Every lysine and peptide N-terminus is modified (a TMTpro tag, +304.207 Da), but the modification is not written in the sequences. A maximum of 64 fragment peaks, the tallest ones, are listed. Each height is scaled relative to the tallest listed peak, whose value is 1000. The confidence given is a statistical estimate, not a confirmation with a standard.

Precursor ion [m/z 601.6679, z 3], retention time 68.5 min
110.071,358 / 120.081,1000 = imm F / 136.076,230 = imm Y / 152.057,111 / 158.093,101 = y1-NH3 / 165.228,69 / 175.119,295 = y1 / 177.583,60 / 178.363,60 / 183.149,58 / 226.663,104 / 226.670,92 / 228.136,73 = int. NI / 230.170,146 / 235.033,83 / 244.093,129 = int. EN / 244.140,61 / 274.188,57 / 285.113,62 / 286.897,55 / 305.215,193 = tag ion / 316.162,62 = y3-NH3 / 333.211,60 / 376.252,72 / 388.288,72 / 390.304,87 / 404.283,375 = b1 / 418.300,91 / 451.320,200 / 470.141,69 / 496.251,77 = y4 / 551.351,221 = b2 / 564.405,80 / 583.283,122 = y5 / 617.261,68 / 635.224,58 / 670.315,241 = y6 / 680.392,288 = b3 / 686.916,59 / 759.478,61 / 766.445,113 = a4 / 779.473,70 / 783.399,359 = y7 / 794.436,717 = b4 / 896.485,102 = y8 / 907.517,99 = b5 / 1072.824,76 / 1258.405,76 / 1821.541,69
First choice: VFENILLSSYTGR
Assignment confidence: 99%
Modifications: only the fixed ones; Monoisotopic mass: 1801.9899 Da; Precursor error: -4.4 ppm; Intensity explained: 64%; Cleavages seen: 10 of 12; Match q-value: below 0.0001; Protein: Zinc finger and BTB domain-containing protein 43 (ZBTB43, O43298); Residues: 80-92; Organism: Homo sapiens; Observed mass: 1801.982 Da; Order not fixed by the main ion series: Y10-G12

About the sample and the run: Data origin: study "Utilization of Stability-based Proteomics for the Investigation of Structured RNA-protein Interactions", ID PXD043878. Derived from Homo sapiens. The sample: strain: LNCaP; material: nuclear lysate. Proteins were cut into peptides with trypsin. Spectra from Orbitrap Exploris 480, fragmentation method HCD.